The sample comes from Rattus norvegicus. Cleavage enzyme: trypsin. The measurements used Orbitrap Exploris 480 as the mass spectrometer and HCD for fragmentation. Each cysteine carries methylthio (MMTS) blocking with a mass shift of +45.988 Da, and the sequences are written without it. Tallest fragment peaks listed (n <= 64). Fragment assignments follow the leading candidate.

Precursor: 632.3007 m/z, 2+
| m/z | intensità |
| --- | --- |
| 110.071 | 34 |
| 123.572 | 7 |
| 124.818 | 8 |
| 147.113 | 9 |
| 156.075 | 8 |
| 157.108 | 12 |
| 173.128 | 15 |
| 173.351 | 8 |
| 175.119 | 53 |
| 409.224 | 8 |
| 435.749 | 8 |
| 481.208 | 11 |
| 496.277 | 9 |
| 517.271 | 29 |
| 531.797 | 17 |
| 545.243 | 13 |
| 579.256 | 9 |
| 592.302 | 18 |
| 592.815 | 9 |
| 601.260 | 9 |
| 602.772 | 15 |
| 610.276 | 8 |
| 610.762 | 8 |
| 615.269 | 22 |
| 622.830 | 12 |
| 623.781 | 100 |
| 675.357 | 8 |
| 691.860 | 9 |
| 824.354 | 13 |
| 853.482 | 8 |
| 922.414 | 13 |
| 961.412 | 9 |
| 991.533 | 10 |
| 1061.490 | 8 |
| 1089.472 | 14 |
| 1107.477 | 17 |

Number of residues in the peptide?
Residues: 10.

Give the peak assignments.
175.119	y1 +R
1107.477	y9
675.357	b6
824.354	b7 +C
961.412	b8 +H
481.208	b8++
1089.472	b9 +Q
545.243	b9++
157.108	y1-H2O
623.781	precursor-NH3++
110.071	imm. H

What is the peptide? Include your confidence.
RGQAYVCHQR [0.99]